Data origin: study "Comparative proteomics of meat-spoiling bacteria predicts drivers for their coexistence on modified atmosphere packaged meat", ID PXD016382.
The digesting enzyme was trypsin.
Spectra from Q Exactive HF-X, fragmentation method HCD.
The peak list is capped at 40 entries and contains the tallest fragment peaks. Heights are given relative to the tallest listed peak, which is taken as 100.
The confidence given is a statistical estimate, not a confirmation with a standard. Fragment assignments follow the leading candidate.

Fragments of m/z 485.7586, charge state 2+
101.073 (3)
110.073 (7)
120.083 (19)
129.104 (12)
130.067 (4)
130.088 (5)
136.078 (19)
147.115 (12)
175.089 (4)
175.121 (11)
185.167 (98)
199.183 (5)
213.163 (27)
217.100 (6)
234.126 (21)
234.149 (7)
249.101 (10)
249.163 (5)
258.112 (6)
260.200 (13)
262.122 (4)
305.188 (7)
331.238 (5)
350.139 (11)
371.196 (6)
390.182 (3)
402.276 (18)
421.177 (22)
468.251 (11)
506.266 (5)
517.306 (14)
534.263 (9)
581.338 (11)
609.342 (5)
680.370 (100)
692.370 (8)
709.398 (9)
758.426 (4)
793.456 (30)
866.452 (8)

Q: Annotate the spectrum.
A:
immonium Q: 101.07
immonium F: 120.08
y1-H2O: 129.10
y1-NH3: 130.09
immonium Y: 136.08
y1: 147.12
a2: 234.13
y2: 234.15
b2: 262.12
y3: 305.19
b3: 390.18
y4: 468.25
y5: 581.34
y6-NH3: 692.37
y6: 709.40

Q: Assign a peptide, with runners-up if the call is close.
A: NFQIYASK (confidence 99%)

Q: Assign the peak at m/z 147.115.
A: mz=147.115; ion=y1; description=the last residue (K), charge 1+

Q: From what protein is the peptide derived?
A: ATP synthase gamma chain (atpG, A0AAW9JUX2, Carnobacterium maltaromaticum), residues 42 to 49.

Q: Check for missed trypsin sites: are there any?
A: It has none.